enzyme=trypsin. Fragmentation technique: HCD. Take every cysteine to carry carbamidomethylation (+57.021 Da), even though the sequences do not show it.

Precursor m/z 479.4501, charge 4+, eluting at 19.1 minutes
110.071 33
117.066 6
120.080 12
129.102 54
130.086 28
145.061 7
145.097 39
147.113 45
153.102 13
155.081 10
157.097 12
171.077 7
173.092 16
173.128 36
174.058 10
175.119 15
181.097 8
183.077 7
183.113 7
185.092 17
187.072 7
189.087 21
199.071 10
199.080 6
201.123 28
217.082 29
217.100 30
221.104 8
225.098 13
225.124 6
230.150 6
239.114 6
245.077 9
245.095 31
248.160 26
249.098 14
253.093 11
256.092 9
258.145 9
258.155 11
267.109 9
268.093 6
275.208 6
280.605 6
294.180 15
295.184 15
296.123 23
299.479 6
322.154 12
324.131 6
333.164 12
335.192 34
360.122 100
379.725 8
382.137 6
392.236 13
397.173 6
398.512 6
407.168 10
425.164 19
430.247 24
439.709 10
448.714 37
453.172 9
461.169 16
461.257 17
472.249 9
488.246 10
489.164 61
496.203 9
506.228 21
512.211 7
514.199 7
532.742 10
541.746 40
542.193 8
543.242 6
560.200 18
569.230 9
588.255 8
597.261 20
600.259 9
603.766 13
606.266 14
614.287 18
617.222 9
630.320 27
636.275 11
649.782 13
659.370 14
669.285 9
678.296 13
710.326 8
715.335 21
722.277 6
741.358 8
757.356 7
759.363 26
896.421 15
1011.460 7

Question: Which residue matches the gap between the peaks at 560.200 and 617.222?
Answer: They sit 57.022 apart, and that matches glycine (G) (residue mass 57.021).

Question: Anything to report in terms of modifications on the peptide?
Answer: Yes. Reportable: acetylation on the N-terminus.

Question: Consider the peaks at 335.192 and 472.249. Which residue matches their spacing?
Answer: A residue mass of 137.059, that of histidine (H), matches the observed gap of 137.057.

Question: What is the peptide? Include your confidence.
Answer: (ac)-MADEAGSEADHEGTHSTK (almost certain)

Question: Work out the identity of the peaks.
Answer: {"147.11": "y1", "248.16": "y2", "335.19": "y3", "472.25": "y4", "630.32": "y6", "759.36": "y7", "896.42": "y8", "448.71": "y8²⁺", "299.48": "y8³⁺", "506.23": "y9²⁺", "541.75": "y10²⁺", "606.27": "y11²⁺", "649.78": "y12²⁺", "678.30": "y13²⁺", "174.06": "b1", "245.10": "b2", "360.12": "b3", "489.16": "b4", "560.20": "b5", "617.22": "b6", "129.10": "y1-H2O", "130.09": "y1-NH3", "230.15": "y2-H2O", "741.36": "y7-H2O", "439.71": "y8-H2O²⁺", "532.74": "y10-H2O²⁺", "597.26": "y11-H2O²⁺", "669.29": "y13-H2O²⁺", "542.19": "b5-H2O", "217.10": "a2", "461.17": "a4", "117.07": "internal GS-CO", "145.06": "internal GS", "171.08": "internal ST-H2O", "187.07": "internal AD", "189.09": "internal ST", "199.07": "internal SE-H2O", "217.08": "internal SE", "221.10": "internal TH-H2O", "225.10": "internal HS", "239.11": "internal TH", "245.08": "internal DE", "249.10": "internal HE-H2O", "253.09": "internal DH", "267.11": "internal HE", "324.13": "internal ADH", "382.14": "internal DHE", "453.17": "internal EADH", "110.07": "imm. H"}

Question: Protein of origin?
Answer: Fibrinogen alpha chain (FGA, P02671), residues 603 to 620.

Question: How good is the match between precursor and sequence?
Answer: Calculated m/z: 479.4497; error: +0.8 ppm.

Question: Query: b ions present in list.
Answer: b1, b2, b3, b4, b5 and b6.

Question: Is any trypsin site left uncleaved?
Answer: None were missed.